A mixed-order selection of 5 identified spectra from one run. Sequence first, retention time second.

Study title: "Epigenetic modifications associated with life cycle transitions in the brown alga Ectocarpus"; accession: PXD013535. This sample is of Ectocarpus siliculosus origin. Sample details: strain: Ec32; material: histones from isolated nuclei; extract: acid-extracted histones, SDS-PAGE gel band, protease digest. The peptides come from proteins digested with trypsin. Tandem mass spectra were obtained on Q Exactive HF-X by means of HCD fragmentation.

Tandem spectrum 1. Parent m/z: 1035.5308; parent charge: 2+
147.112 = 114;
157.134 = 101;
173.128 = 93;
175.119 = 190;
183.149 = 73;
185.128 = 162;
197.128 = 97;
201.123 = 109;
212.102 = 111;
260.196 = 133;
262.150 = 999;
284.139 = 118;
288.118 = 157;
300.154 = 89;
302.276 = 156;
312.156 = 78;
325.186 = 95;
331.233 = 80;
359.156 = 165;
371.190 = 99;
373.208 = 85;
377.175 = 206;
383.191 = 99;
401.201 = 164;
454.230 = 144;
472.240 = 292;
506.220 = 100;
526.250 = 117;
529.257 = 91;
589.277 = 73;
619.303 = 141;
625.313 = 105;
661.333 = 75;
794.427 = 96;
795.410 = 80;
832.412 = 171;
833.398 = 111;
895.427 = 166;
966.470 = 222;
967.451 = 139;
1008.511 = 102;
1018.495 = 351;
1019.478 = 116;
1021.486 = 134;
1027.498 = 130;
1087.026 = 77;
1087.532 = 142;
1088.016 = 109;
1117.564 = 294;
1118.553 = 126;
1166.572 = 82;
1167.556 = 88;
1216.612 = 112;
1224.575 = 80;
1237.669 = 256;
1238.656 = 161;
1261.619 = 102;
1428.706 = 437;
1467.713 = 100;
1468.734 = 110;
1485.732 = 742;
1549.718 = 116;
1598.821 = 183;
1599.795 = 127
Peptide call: ALTDALGPDVVWNVLEN[+0.9840]SR (confidence 98%)
Marked peaks: y2 at 262.150, y13 at 1485.732, y12 at 1428.706, y8 at 1018.495, y9 at 1117.564, b5 at 472.240, y3 at 377.175, y1 at 175.119, y14 at 1598.821, y7 at 832.412, b4 at 401.201, b2 at 185.128, b12 at 1238.656, internal TDA at 288.118, b5-H2O at 454.230, y5 at 619.303, a2 at 157.134, y4 at 506.220, y13-H2O at 1467.713, b4-H2O at 383.191, internal DAL at 300.154, a4 at 373.208, internal PDV at 312.156
RT: 101.1 min

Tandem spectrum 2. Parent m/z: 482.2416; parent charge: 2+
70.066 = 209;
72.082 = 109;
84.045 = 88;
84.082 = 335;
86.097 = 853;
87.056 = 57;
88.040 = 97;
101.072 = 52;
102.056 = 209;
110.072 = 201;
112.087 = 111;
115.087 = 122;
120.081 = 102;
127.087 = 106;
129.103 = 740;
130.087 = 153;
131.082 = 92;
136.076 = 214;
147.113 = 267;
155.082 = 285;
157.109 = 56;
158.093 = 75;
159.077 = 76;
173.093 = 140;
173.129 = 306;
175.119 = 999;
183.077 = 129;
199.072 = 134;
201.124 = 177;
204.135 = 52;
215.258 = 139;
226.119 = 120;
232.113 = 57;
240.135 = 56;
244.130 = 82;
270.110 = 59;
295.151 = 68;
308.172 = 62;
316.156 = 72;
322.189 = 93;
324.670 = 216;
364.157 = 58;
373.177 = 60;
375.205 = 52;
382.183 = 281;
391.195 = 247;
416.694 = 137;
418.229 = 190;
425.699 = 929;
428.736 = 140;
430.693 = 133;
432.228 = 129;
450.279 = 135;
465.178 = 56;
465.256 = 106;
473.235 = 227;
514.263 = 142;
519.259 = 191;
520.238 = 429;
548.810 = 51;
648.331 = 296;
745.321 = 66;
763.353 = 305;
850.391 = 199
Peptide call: LSDKETDR (confidence 99%)
Marked peaks: y1 at 175.119, y7^2 at 425.699, imm(L/I) at 86.097, y4 at 520.238, imm(K-NH3) at 84.082, a2 at 173.129, y6 at 763.353, y5 at 648.331, y6^2 at 382.183, y3 at 391.195, precursor-H2O^2 at 473.235, y5^2 at 324.670, imm(E) at 102.056, y7 at 850.391, b2 at 201.124, y7-H2O^2 at 416.694, imm(R-NH3) at 112.087, imm(D) at 88.040, imm(E-H2O) at 84.045, internal DK at 244.130, y1-NH3 at 158.093, y1-H2O at 157.109
RT: 20.9 min

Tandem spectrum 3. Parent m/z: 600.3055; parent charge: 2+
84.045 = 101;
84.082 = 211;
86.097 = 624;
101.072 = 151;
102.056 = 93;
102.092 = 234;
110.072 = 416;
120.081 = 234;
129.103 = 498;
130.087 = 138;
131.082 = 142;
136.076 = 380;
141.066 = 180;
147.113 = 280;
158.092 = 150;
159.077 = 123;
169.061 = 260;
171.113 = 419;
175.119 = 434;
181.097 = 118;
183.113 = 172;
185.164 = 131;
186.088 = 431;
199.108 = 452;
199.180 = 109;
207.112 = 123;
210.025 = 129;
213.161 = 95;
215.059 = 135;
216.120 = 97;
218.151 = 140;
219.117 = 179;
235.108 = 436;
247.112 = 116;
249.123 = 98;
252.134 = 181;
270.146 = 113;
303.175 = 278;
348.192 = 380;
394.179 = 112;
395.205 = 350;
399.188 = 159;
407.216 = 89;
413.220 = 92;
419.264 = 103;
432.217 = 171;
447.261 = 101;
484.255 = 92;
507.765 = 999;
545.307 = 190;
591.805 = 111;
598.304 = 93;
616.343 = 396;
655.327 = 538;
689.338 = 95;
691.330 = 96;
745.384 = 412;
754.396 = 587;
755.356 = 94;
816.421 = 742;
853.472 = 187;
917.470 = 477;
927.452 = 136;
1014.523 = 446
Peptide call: ANPTAEALQ[+0.9840]QR (confidence 85%) / ANPTAEALQQ[+0.9840]R (confidence 15%)
Too few site-determining ions to place the modification firmly.
Marked peaks, assuming the first: y9^2 at 507.765, y7 at 816.421, imm(L/I) at 86.097, y8 at 917.470, y9 at 1014.523, y1 at 175.119, b2 at 186.088, y6 at 745.384, y5 at 616.343, y2 at 303.175, b2-NH3 at 169.061, y4 at 545.307, internal PTA-H2O at 252.134, y3 at 432.217, internal PTAE at 399.188, imm(Q) at 101.072, a2 at 158.092, internal PTA at 270.146, imm(E-H2O) at 84.045, imm(E) at 102.056
RT: 34.4 min

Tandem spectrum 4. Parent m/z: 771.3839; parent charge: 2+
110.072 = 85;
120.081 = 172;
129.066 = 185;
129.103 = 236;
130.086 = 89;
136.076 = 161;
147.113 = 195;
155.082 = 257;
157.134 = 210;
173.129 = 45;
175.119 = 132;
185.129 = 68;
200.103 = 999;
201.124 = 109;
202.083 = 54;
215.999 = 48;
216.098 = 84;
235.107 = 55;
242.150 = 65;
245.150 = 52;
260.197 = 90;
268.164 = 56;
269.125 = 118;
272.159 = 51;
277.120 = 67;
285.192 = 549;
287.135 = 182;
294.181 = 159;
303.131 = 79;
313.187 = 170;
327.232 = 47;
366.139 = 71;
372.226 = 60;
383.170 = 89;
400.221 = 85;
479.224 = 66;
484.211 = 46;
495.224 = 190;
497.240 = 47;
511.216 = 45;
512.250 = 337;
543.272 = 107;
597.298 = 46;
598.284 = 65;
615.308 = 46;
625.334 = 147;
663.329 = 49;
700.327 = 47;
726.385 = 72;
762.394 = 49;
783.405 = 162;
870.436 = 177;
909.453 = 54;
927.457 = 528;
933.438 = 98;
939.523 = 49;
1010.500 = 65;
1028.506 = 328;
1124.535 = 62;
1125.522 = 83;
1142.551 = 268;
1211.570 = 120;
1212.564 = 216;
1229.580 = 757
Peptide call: AGAISNTGSGTIW[+31.9898]FK (confidence 90%)
Marked peaks: b3 at 200.103, y11 at 1229.580, a4 at 285.192, y8 at 927.457, y3 at 512.250, y9 at 1028.506, y10 at 1142.551, y1-H2O at 129.103, y11-NH3 at 1212.564, internal AI-CO at 157.134, y1 at 147.113, y3-NH3 at 495.224, b2 at 129.066, y7 at 870.436, imm(F) at 120.081, b4 at 313.187, y6 at 783.405, y2 at 294.181, y4 at 625.334, y11-H2O at 1211.570, internal IS at 201.124, y1-NH3 at 130.086, b5 at 400.221, internal NT at 216.098, y10-NH3 at 1125.522, internal SNT at 303.131, y5 at 726.385, internal AI at 185.129, y9-H2O at 1010.500, b7-NH3 at 598.284, internal GAI at 242.150, y10-H2O at 1124.535, a5 at 372.226, y8-H2O at 909.453, internal SN at 202.083, internal AIS at 272.159, y12-NH3^2 at 663.329, b6-NH3 at 497.240, b7 at 615.308, b7-H2O at 597.298, internal IS-CO at 173.129
RT: 56.6 min

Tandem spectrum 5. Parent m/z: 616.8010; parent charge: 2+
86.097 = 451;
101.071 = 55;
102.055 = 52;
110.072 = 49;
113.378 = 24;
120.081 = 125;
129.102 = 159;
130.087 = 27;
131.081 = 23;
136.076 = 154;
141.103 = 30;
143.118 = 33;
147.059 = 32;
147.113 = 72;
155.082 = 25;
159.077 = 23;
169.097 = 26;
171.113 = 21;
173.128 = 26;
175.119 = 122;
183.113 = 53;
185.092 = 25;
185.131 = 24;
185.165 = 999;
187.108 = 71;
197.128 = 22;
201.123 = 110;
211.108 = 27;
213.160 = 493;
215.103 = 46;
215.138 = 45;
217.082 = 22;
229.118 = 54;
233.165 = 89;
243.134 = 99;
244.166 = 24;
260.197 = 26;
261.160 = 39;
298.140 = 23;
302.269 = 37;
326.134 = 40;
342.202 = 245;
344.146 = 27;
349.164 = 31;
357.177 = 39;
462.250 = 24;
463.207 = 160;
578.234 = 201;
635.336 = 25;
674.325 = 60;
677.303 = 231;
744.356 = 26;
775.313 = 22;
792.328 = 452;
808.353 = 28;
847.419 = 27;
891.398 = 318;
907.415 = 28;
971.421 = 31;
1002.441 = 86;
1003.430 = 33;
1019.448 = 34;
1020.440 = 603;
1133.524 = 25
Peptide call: VIEVDVDNC[+71.0371]R (confidence 90%)
Marked peaks: a2 at 185.165, y8 at 1020.440, b2 at 213.160, y6 at 792.328, imm(L/I) at 86.097, y7 at 891.398, b3 at 342.202, y5 at 677.303, y4 at 578.234, y3 at 463.207, y1 at 175.119, internal EV-CO at 201.123, internal IE at 243.134, internal VD-CO at 187.108, internal EV at 229.118, imm(E) at 102.055, internal VD at 215.103, internal IE-CO at 215.138, internal EVD-H2O at 326.134, y2 at 349.164, internal EVD at 344.146, internal EV-H2O at 211.108, y9 at 1133.524
RT: 43.5 min